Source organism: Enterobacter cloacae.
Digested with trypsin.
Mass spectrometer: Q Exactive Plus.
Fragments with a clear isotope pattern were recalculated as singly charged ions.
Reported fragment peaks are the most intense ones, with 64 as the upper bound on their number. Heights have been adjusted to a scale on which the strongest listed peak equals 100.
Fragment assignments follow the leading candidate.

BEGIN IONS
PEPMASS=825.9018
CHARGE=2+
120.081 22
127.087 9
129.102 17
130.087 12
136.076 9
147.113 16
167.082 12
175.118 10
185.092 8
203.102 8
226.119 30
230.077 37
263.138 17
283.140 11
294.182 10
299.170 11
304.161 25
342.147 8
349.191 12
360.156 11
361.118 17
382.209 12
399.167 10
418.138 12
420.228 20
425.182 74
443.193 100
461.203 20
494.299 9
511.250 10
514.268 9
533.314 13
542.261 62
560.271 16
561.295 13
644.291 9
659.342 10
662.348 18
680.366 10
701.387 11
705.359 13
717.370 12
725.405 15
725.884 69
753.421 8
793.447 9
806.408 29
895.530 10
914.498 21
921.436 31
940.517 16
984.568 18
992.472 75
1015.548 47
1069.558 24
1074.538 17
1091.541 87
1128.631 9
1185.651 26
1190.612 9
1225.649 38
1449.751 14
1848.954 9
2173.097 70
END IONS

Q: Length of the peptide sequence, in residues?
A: A total of 16 residues.

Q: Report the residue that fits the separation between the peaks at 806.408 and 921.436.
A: With a residue mass of 115.027, aspartate (D) matches the gap of 115.028.

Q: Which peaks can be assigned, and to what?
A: 147.113 = y1, 349.191 = y3, 420.228 = y4, 533.314 = y5, 705.359 = y7, 806.408 = y8, 921.436 = y9, 992.472 = y10, 1091.541 = y11, 1190.612 = y12, 360.156 = b3, 461.203 = b4, 560.271 = b5, 659.342 = b6, 129.102 = y1-H2O, 130.087 = y1-NH3, 342.147 = b3-H2O, 443.193 = b4-H2O, 542.261 = b5-H2O, 120.081 = imm. F

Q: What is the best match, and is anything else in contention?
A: [-17.0265]-QFTTVVADTGDIAAMK
Confidence: 99%

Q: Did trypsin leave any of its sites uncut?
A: Zero.

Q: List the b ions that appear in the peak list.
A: b3, b4, b5 and b6.